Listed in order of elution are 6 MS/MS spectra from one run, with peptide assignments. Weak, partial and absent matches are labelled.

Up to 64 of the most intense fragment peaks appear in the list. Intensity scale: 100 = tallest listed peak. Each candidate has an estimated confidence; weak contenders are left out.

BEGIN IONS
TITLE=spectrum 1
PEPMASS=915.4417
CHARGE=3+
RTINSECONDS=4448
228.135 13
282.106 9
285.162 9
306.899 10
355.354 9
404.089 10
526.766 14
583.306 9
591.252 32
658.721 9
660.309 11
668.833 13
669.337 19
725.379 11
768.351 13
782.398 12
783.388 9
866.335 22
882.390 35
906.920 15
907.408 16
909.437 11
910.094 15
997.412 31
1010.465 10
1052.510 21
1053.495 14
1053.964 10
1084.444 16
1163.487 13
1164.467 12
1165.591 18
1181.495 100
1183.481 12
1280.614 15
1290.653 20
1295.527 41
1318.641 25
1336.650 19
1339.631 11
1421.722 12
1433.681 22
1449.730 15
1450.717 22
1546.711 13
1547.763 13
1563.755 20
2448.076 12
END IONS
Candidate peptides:
#1 QRPGQGLEWIGNINPSN(+0.98)GGTNYNEK (fairly high, 90%)
Formula: C117H178N36O41
Ion assignments: 1181.495 = y11; 1295.527 = y12; 882.390 = y8; 591.252 = y11++; 997.412 = y9; 1318.641 = b12-H2O; 1052.510 = b9; 669.337 = b12++ 13C; 1336.650 = b12; 1165.591 = b10; 1084.444 = y10; 1449.730 = b13; 526.766 = b9++; 668.833 = b12++; 768.351 = y6; 1163.487 = y11-H2O; 1164.467 = y11-NH3; 782.398 = b14++; 660.309 = b12-NH3++; 909.437 = parent-H2O+++; 725.379 = b13++; 583.306 = b10++; 285.162 = b2

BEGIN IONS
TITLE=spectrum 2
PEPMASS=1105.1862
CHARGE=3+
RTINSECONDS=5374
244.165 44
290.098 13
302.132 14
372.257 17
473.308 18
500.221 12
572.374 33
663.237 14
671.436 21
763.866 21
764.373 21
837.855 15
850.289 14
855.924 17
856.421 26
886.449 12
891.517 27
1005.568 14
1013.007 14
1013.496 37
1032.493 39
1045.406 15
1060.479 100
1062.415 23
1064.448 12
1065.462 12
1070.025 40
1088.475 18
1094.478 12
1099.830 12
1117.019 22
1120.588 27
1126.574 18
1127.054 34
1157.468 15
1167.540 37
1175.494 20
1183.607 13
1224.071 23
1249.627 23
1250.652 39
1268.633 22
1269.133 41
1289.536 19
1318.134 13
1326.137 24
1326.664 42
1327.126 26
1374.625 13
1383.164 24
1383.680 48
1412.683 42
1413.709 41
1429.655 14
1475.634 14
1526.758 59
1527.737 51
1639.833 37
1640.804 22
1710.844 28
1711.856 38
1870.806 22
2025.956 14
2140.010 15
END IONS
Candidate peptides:
#1 VSDSC(+57.02)NN(+0.98)GNLINWQALNYEDNGYVVTKPK (low, 50%)
#2 VSDSC(+57.02)NNGN(+0.98)LINWQALNYEDNGYVVTKPK (very low, 30%)
#3 other (very low, 20%)
The site of the modification is ambiguous.
Ion assignments, taking the likeliest candidate: 1526.758 = y13; 244.165 = y2; 1412.683 = y12; 1269.133 = y22++ 13C; 1070.025 = y18++; 1711.856 = y15 13C; 1639.833 = y14; 572.374 = y5; 1710.844 = y15; 891.517 = y8; 1120.588 = y10; 856.421 = y15++ 13C; 1326.137 = y23++; 1383.164 = y24++; 1249.627 = y11; 1062.415 = b10; 1268.633 = y22++; 671.436 = y6; 764.373 = y13++ 13C; 763.866 = y13++; 1175.494 = b11; 1289.536 = b12; 1126.574 = y19++; 473.308 = y4; 372.257 = y3; 855.924 = y15++; 1045.406 = b10-NH3; 1157.468 = b11-H2O; 1013.007 = y17++; 1005.568 = y9; 302.132 = b3; 1475.634 = b13; 663.237 = b6; 290.098 = int SDS; 500.221 = int NWQA

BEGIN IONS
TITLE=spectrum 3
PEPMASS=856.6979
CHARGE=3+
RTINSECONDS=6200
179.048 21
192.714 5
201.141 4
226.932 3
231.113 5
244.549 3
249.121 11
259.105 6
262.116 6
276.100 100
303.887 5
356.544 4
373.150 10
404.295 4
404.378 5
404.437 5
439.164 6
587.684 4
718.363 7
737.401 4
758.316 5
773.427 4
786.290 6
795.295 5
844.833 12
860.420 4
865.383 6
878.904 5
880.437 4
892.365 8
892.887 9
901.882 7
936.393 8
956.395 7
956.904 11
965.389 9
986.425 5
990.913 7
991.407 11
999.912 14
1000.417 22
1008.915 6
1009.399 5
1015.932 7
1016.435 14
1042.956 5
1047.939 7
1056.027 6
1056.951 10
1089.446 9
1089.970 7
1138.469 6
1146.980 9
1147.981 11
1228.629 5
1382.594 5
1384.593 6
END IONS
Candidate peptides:
#1 EFNFC(+57.02)SSNTVHEDVLQSLYPC(+57.02), carrying a sodium ion in place of a proton (+21.982 Da) at an undetermined site (fairly high, 90%)
Ion assignments: 276.100 = y2; 1000.417 = b17-NH3++; 179.048 = y1; 1016.435 = y17++ 13C; 999.912 = b17-H2O++; 844.833 = b14++; 249.121 = a2; 956.904 = b16-NH3++; 373.150 = b3-H2O; 1056.951 = b18-NH3++; 1089.446 = y18++; 965.389 = b16++; 1146.980 = b19++; 892.365 = b15-H2O++; 956.395 = b16-H2O++; 1015.932 = y17++; 1008.915 = b17++; 259.105 = b2-H2O; 786.290 = b13-H2O++; 1138.469 = b19-NH3++; 262.116 = int FN; 439.164 = y3; 1382.594 = y11; 795.295 = b13++; 880.437 = y7

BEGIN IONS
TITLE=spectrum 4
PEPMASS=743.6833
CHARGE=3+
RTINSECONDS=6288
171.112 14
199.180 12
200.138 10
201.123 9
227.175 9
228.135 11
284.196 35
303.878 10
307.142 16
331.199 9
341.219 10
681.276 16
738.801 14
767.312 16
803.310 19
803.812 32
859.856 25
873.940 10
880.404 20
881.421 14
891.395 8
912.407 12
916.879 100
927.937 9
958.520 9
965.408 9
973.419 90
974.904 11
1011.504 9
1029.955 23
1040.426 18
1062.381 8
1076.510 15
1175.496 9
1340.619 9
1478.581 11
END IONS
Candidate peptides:
#1 GLIINLEDGEIC(+57.02)LNSMQC(+57.02)K and a sodium ion in place of a proton (+21.982 Da), position not fixed by the fragments (fairly high, 90%)
Ion assignments: 916.879 = y15++; 973.419 = y16++; 284.196 = b3; 803.812 = y13++ 13C; 859.856 = y14++; 1029.955 = y17++; 880.404 = y7; 803.310 = y13++; 1040.426 = y8; 307.142 = y2; 767.312 = y6; 681.276 = y11++; 1076.510 = b10; 171.112 = b2; 738.801 = y12++; 199.180 = int LI-CO; 228.135 = int IN; 200.138 = int IN-CO; 341.219 = int IIN; 227.175 = int LI

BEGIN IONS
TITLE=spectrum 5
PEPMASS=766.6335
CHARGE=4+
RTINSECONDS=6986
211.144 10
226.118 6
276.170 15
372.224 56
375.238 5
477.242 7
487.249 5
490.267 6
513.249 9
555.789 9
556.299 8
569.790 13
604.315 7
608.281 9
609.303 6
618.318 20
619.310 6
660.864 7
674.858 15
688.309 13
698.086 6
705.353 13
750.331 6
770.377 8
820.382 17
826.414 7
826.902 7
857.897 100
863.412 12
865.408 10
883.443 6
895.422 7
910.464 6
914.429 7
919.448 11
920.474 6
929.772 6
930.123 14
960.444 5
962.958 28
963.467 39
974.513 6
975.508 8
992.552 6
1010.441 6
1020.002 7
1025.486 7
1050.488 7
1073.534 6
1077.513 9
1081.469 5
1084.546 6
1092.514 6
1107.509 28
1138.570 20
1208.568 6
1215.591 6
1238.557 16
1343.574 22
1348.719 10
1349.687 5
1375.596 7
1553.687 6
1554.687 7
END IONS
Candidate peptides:
#1 FKVDEKYDLPIPLEHMGMVDAFDPQK with an M+1 precursor (high, 99%)
Formula: C140H212N32O41S2
Ion assignments: 857.897 = y15++; 372.224 = y3; 963.467 = y17++ 13C; 962.958 = y17++; 1107.509 = y10; 618.318 = b10++; 1138.570 = b9; 820.382 = y7; 1238.557 = y11; 276.170 = b2; 674.858 = b11++; 930.123 = b24+++; 705.353 = y6; 688.309 = y12++; 569.790 = b9++; 919.448 = y8; 211.144 = int LP; 1348.719 = b11; 513.249 = b8++; 608.281 = int PLEHM; 1375.596 = y12; 477.242 = int PLEH; 1050.488 = y9; 1025.486 = b8; 914.429 = y16++; 910.464 = b7; 226.118 = int PQ; 609.303 = b10-H2O++; 490.267 = b4; 929.772 = y24+++; 619.310 = b5; 487.249 = y4; 375.238 = b3

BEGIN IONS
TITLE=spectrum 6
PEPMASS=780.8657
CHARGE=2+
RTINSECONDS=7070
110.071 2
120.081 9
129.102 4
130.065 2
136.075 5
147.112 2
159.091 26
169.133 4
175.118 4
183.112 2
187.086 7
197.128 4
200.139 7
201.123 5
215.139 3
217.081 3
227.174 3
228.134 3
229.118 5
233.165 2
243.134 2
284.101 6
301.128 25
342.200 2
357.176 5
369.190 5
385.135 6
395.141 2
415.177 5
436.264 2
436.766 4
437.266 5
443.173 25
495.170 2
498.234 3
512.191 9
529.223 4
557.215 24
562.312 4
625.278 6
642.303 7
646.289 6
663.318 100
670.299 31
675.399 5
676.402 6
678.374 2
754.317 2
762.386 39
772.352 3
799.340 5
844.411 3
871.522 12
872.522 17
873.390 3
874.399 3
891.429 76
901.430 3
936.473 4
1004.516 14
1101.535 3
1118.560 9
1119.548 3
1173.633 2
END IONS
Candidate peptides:
#1 C(+39.99)LWNIEVPNNYR (medium, 70%)
#2 other (very low, 30%)
Ion assignments: 663.318 = y5; 891.429 = y7; 762.386 = y6; 670.299 = b5; 159.091 = imm. W; 301.128 = int WN; 443.173 = b3; 557.215 = b4; 1004.516 = y8; 1118.560 = y9; 642.303 = a5; 200.139 = int NI-CO; 646.289 = y5-NH3; 229.118 = int EV; 136.075 = imm. Y; 201.123 = int EV-CO; 357.176 = int NIE; 415.177 = a3; 799.340 = b6; 197.128 = int VP; 175.118 = y1; 169.133 = int VP-CO; 529.223 = a4; 228.134 = int NI; 1101.535 = y9-NH3; 874.399 = y7-NH3; 772.352 = parent-NH3++; 215.139 = int IE-CO; 342.200 = int IEV; 243.134 = int IE

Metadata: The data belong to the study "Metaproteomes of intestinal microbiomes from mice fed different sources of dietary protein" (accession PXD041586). Conditions of this sample: strain: C57BL/6J; material: feces; treatment: 20% casein protein diet. The sample was digested using trypsin. Setup: Q Exactive HF, HCD.